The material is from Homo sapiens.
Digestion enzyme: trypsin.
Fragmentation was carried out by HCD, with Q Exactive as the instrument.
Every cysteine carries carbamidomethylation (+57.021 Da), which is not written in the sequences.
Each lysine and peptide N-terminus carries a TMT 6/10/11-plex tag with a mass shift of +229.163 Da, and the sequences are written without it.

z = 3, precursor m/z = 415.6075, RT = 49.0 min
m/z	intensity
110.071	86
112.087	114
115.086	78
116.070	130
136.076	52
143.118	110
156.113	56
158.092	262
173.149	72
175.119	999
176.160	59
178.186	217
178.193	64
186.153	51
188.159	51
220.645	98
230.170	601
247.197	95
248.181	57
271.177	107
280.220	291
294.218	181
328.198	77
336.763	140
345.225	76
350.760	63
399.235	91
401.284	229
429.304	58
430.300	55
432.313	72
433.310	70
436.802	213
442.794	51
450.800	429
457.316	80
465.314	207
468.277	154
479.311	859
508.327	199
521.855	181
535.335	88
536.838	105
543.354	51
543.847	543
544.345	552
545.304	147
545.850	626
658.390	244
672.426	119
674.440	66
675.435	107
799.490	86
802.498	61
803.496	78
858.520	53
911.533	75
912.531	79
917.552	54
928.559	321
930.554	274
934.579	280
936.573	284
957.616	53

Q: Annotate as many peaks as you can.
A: 175.119 [y1 +R] | 345.225 [y3 +GI] | 545.304 [y5 +EA] | 658.390 [y6 +L] | 294.218 [b1(2+) +K] | 350.760 [b2(2+) +L] | 450.800 [b4(2+) +EA] | 957.616 [b5 +G] | 479.311 [b5(2+)] | 158.092 [y1-NH3] | 271.177 [y2-NH3] | 328.198 [y3-NH3] | 399.235 [y4-NH3] | 112.087 [imm. R-NH3] | 230.170 [cleaved tag]

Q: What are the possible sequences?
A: KLEAGIR (prob. 0.98)

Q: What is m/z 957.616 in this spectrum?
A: The annotation at m/z 957.616 is b5, which stands for the first 5 residues (KLEAG), charge 1+.

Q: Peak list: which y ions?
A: y1, y3, y5 and y6.

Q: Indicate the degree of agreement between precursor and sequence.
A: The theoretical value, m/z 415.6079, yields a relative error of -0.9 ppm.